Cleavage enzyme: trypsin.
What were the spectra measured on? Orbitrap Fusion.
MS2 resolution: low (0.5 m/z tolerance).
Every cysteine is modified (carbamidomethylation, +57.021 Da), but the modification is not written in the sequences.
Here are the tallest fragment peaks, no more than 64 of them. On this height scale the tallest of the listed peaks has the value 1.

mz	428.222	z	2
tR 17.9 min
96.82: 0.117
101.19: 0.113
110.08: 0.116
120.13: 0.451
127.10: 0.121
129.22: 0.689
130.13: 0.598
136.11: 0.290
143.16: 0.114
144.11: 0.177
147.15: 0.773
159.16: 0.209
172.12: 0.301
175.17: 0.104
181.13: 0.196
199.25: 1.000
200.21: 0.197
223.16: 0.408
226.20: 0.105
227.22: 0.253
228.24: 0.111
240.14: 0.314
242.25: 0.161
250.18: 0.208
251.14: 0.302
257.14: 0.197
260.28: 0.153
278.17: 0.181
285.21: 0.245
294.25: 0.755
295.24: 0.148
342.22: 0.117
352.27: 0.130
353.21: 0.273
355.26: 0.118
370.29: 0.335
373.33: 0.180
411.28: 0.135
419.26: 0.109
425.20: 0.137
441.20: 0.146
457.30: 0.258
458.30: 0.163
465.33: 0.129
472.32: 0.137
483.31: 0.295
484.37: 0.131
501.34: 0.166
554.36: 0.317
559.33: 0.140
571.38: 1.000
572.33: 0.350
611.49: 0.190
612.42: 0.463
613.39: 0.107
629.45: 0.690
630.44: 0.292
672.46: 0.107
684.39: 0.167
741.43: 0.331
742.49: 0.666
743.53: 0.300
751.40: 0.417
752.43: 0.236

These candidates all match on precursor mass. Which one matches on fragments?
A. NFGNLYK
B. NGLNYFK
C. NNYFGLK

The answer is B. b and y ions with a match: 2 for A, 9 for B and 3 for C.

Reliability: firm, 99%
Matched peaks: {"imm(F)": 120.13, "y1-H2O": 129.22, "imm(Y)": 136.11, "a2": 144.11, "y1": 147.15, "b2": 172.12, "a3": 257.14, "b3": 285.21, "y2": 294.25, "precursor-H2O²⁺": 419.26, "y3": 457.30, "y4": 571.38, "y4 13C": 572.33, "y5": 684.39, "y6": 741.43}